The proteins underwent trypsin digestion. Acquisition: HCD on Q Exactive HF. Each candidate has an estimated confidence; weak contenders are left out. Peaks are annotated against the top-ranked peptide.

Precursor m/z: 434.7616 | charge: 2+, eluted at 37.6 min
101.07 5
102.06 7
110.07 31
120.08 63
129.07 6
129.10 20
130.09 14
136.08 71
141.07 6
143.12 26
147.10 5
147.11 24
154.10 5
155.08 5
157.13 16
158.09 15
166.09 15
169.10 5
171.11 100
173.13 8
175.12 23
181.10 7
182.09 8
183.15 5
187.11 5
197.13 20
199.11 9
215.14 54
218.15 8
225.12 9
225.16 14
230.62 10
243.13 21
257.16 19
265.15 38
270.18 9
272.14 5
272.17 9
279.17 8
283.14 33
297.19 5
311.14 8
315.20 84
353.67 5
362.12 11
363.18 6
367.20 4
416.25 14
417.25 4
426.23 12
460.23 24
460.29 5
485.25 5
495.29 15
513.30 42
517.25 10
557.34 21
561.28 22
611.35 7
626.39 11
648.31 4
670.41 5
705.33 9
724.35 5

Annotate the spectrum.
147.11	y1 +K
218.15	y2 +A
315.20	y3 +P
416.25	y4 +T
513.30	y5 +P
257.16	y5++
626.39	y6 +L
243.13	b2 +EL
129.10	y1-H2O
130.09	y1-NH3
297.19	y3-H2O
495.29	y5-H2O
225.12	b2-H2O
102.06	a1
215.14	a2
367.20	internal-PTPA

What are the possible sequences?
ELLPTPAK
Probability correct: 0.99
Could also be: -

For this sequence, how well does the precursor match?
m/z calculated: 434.7606. Resulting error: +2.4 ppm.

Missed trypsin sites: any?
None.

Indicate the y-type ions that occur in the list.
y1, y2, y3, y4, y5 and y6.